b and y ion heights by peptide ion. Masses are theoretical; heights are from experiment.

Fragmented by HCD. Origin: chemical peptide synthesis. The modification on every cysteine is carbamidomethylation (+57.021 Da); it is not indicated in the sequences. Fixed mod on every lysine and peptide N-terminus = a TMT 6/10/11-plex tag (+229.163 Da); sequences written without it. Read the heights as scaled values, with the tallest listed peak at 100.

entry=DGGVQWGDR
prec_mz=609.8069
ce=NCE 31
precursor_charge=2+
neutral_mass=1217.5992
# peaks
175.1190[100] y1
345.1971[69] b1
347.1674[6] y3
402.2186[7] b2
459.2401[10] b3
533.2466[8] y4
558.3085[30] b4
661.3052[6] y5
686.3671[73] b5
817.3951[3] y7
872.4464[23] b6
874.4166[93] y8
929.4678[12] b7
1044.4948[89] b8

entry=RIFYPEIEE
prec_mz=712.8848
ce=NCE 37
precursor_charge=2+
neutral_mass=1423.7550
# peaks
148.0604[7] y1
277.1030[3] y2
386.2713[8] b1
405.2472[10] b4²⁺
453.7736[19] b5²⁺
499.3554[2] b2
518.2949[100] b6²⁺
574.8369[16] b7²⁺
616.2825[5] y5
639.3582[22] b8²⁺
646.4238[9] b3
779.3458[1] y6
809.4871[18] b4
906.5399[2] b5
1035.5825[67] b6
1148.6665[5] b7
1277.7091[2] b8

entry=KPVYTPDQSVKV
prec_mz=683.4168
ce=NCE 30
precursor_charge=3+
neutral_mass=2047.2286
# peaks
294.2177[17] b1²⁺
392.2783[18] b3²⁺
395.2552[2] y5²⁺
473.8099[40] b4²⁺
475.3441[24] y2
501.2951[32] y7²⁺
524.3338[100] b5²⁺
551.8189[9] y8²⁺
574.4125[11] y3
587.4281[19] b1
630.3737[56] b7²⁺
661.4446[24] y4
694.4030[20] b8²⁺
731.4112[4] y11²⁺
737.9189[14] b9²⁺
783.5493[4] b3
787.4531[7] b10²⁺
789.5032[23] y5
904.5301[8] y6
1001.5829[39] y7
1047.6603[15] b5
1102.6306[8] y8
1259.7400[2] b7
1265.6938[3] y9
1461.8151[3] y11

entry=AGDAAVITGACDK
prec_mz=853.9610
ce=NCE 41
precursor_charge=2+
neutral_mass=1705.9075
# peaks
301.2073[14] b1
358.2288[10] b2
376.2757[56] y1
473.2557[97] b3
491.3027[9] y2
544.2928[50] b4
615.3300[100] b5
651.3333[15] y3
714.3984[69] b6
722.3704[7] y4
779.3919[20] y5
827.4824[21] b7
880.4396[30] y6
928.5301[6] b8
985.5516[6] b9
993.5236[18] y7
1056.5887[5] b10
1092.5920[6] y8
1163.6292[6] y9
1234.6663[5] y10
1331.6462[5] b12
1349.6932[3] y11
1406.7147[3] y12

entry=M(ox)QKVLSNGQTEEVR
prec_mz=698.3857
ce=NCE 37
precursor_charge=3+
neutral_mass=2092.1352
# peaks
175.1190[100] y1
274.1874[53] y2
377.2056[6] b1
403.2299[25] y3
431.7647[12] b3²⁺
481.2989[16] b4²⁺
532.2725[9] y4
537.8409[19] b5²⁺
581.3569[6] b6²⁺
633.3203[12] y5
638.3784[6] b7²⁺
730.9184[12] b9²⁺
761.3788[9] y6
781.4423[9] b10²⁺
794.9464[16] y12²⁺
818.4003[25] y7
845.9636[9] b11²⁺
858.9757[34] y13²⁺
910.4849[12] b12²⁺
932.4432[28] y8
1019.4752[56] y9
1132.5593[31] y10
1231.6277[19] y11